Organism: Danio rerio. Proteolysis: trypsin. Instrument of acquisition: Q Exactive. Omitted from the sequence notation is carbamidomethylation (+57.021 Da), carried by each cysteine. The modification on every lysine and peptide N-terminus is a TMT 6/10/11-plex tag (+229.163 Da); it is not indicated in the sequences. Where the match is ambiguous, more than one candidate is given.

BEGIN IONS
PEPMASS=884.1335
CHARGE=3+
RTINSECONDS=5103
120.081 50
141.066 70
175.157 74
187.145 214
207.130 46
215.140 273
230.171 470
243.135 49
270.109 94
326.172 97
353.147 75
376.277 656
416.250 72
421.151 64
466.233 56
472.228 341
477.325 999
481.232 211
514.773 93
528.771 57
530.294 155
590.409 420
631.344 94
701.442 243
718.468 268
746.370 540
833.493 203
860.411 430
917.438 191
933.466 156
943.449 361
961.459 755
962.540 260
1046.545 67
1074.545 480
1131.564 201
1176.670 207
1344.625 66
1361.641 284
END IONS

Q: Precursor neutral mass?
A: 2649.379 Da. Working: subtract the proton mass 1.00728 from the m/z, then multiply by 3.

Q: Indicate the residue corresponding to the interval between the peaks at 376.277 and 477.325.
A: The match is threonine (T): gap 101.048, residue mass 101.048.

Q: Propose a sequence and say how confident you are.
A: WNTDNTLGTEITLEDQLTK - 0.99

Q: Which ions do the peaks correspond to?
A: 187.145 -> internal TL-CO | 215.140 -> internal TL | 230.171 -> cleaved tag | 243.135 -> internal EI | 376.277 -> y(1) | 416.250 -> b(1) | 477.325 -> y(2) | 530.294 -> b(2) | 590.409 -> y(3) | 631.344 -> b(3) | 701.442 -> y(4)-NH3 | 718.468 -> y(4) | 746.370 -> b(4) | 833.493 -> y(5) | 860.411 -> b(5) | 933.466 -> a(6) | 943.449 -> b(6)-H2O | 961.459 -> b(6) | 962.540 -> y(6) | 1046.545 -> a(7) | 1074.545 -> b(7) | 1131.564 -> b(8) | 1176.670 -> y(8) | 1344.625 -> b(10)-NH3

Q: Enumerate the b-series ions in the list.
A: b1, b2, b3, b4, b5, b6, b7 and b8.

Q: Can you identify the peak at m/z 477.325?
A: At m/z 477.325: y(2), corresponding to the last 2 residues (TK), charge 1+.